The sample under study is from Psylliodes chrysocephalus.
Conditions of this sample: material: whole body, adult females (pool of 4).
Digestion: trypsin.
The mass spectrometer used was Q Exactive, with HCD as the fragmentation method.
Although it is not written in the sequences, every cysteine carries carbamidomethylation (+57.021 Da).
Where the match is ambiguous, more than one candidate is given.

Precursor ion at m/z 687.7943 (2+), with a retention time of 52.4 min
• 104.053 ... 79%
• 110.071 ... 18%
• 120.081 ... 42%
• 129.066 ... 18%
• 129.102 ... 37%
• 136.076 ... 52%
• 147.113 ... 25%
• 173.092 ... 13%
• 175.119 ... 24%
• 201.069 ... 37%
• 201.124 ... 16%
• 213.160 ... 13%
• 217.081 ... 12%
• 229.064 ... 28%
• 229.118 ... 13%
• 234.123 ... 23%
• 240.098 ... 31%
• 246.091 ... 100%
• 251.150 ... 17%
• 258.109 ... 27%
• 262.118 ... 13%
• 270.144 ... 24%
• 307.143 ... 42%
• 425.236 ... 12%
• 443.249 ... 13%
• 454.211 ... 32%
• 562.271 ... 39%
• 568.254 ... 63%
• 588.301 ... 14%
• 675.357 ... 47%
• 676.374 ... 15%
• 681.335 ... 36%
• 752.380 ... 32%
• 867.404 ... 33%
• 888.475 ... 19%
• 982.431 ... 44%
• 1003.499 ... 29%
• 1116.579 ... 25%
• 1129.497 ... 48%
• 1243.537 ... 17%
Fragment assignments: {"y1+ +K": 147.113, "y2+ +C": 307.143, "y3+ +F": 454.211, "y4+ +N": 568.254, "y5+ +I": 681.335, "y6+ +A": 752.380, "y7+ +D": 867.404, "y8+ +D": 982.431, "y9+ +F": 1129.497, "y10+ +N": 1243.537, "b2+ +MN": 246.091, "y1-H2O+": 129.102, "b2-NH3+": 229.064, "int NF-CO": 234.123, "int NF": 262.118, "M immonium": 104.053, "F immonium": 120.081}
Assignment: MNFDDAINFCK (0.99)
Modified residues: only the fixed ones
Molecular formula: C59H87N15O19S2
Calculated monoisotopic mass: 1373.5744 Da
Mass error: -0.3 ppm
Explained intensity: 57%
Cleavages seen: 10 of 10
Protein match: C-type lectin domain-containing protein (PSYICH_LOCUS11206, A0A9P0GIU7)
Residues: 46-56
Observed mass: 1373.574 Da
Residues whose order the peaks leave open: none